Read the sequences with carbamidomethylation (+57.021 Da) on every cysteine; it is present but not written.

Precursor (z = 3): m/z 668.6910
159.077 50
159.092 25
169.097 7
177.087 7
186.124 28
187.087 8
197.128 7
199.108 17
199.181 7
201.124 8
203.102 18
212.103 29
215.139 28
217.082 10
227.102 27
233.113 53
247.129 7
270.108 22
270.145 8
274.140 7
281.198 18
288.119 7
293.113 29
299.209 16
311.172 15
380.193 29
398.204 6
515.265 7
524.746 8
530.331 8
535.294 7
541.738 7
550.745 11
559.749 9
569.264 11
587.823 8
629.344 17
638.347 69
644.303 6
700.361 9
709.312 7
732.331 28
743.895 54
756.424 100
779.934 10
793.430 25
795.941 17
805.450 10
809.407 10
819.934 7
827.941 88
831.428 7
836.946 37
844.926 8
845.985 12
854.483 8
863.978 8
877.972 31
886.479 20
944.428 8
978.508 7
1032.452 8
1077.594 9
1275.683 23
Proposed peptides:
1) GKLTGM[Oxidation]AFRVPTPNVSVVD: very strong
Modified residues: oxidation on M6; Calculated mass: 2003.0510 Da; Error: +0.1 ppm; Matched intensity: 55%; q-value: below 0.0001; Precursor neutral mass: 2003.051 Da; Order not fixed by the main ion series: G1-K2, T4-V10, P13-N14, V18-D19
Fragment annotation: y2 +VD (233.113), b2 +GK (186.124), b3 +L (299.209), b10 (1077.594), b11 2+ +P (587.823), b12 +T (1275.683), b12 2+ (638.347), b14 2+ +PN (743.895), b15 2+ +V (793.430), b16 2+ +S (836.946), b17 2+ +V (886.479), y16-NH3 2+ (844.926), b2-NH3 (169.097), b3-H2O (281.198), b12-H2O 2+ (629.344), b16-H2O 2+ (827.941), b17-NH3 2+ (877.972), internal TG (159.077), internal VP (197.128), internal PT (199.108), internal PN (212.103), internal LT (215.139), internal PNV (311.172), internal PNVS (398.204)

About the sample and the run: The study identifies MHC class II peptides from Francisella tularensis presented by mouse bone marrow-derived dendritic cells infected with the LVS strain or its dsbA deletion mutant, with lipopolysaccharide-stimulated uninfected cells as controls. It also compares the proteomes of in vitro cultured LVS and LVS dsbA mutant bacteria by label-free quantitation. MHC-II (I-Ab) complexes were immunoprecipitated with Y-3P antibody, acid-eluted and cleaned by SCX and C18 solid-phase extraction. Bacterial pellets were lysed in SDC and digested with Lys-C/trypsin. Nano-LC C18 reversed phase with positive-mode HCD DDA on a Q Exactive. Enzyme field: none; sample not digested. Which instrument? Q Exactive.